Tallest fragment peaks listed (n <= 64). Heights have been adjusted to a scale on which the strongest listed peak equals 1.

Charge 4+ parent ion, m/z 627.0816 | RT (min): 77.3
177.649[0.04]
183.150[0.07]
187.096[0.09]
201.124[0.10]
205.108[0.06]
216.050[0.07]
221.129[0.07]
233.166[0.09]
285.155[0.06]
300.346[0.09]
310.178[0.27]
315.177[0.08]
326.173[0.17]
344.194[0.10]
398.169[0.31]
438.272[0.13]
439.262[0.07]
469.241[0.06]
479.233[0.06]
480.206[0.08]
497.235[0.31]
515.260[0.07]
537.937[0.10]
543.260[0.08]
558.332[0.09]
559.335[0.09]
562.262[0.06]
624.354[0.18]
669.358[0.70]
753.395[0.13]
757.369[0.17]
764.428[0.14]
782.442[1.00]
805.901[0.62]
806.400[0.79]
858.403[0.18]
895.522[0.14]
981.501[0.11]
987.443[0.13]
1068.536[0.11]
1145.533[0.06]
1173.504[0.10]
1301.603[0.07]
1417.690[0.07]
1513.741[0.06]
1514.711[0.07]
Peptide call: KTNPLDLLPPSNFSLDEWKYK
Probability correct: 99%
Modifications: none; Calculated monoisotopic mass: 2504.2951 Da; Mass error: +0.9 ppm; Bonds covered: 12 of 20; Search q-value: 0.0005; Measured neutral mass: 2504.297 Da; Residues whose order the peaks leave open: K1-N3, L5-D6, P10-F13, L15-D16, Y20-K21
Assignments: 310.178 y2 | 438.272 y3 | 624.354 y4 | 753.395 y5 | 981.501 y7 | 1068.536 y8 | 1513.741 y12 | 757.369 y12^2+ | 805.901 y13^2+ | 344.194 b3 | 221.129 b4^2+ | 669.358 b6 | 782.442 b7 | 895.522 b8 | 326.173 b6-18^2+ | 764.428 b7-18 | 439.262 b8-18^2+ | 201.124 int(SL) | 543.260 int(PPSNF) | 806.400 y13^2+ M+1

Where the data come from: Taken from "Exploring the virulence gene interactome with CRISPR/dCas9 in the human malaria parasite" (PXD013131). The material is from Plasmodium falciparum 3D7. The study identifies proteins associated with var virulence gene regulatory elements in Plasmodium falciparum by targeting a tagged, catalytically inactive Cas9 to var promoters or introns, cross-linking, and immunoprecipitating chromatin for label-free proteomics. A non-targeted dCas9 strain served as background control, with replicate immunoprecipitations per strain. Sample conditions: strain: 3D7. Cleavage enzyme: trypsin. Tandem mass spectra were obtained on Q Exactive HF-X by means of HCD fragmentation.